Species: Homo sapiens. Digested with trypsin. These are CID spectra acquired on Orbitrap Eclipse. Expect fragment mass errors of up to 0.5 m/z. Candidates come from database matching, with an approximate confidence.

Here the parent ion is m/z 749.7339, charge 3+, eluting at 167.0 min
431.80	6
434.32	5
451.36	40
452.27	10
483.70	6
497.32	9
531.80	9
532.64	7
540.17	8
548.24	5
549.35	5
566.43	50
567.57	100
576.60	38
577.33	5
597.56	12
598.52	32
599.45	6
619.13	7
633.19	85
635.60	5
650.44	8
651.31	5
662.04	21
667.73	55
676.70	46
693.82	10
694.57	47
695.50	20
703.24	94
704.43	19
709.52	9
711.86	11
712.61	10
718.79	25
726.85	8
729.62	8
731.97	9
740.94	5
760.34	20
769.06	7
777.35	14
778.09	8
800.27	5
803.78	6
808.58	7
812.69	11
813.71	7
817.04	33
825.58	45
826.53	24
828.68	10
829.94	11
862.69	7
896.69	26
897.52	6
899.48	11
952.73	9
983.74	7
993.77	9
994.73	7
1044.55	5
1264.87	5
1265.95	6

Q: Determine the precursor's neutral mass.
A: (m/z − 1.00728) × 3 = 2246.180 Da.

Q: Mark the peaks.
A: y1-NH3 (434.32) | y1 (451.36) | y1 M+1 (452.27) | b7-H2O^2+ (531.80) | y2 (566.43) | b8-H2O^2+ (567.57) | b8^2+ (576.60) | y9-H2O^2+ (619.13) | b9^2+ (633.19) | b3 (650.44) | b10-H2O^2+ (667.73) | b10^2+ (676.70) | y10^2+ (693.82) | y3 (694.57) | y3 M+1 (695.50) | b11-H2O^2+ (703.24) | b11^2+ (711.86) | b12^2+ (777.35) | y4-NH3 (808.58) | y4 (825.58) | y4 M+1 (826.53) | b5 (862.69) | y5 (896.69) | y5 M+1 (897.52) | y6 (983.74) | b6 (993.77) | b6 M+1 (994.73) | b9 (1264.87)

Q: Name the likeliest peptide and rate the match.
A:
- (tmtpro)-DTEVLMSALSAMQDK(tmtpro) | 99%

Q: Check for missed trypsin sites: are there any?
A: None were missed.

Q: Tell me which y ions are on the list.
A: y1, y2, y3, y4, y5, y6 and y10.

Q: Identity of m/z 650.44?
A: You are looking at b3 at m/z 650.44, which corresponds to the first 3 residues (DTE), charge 1+.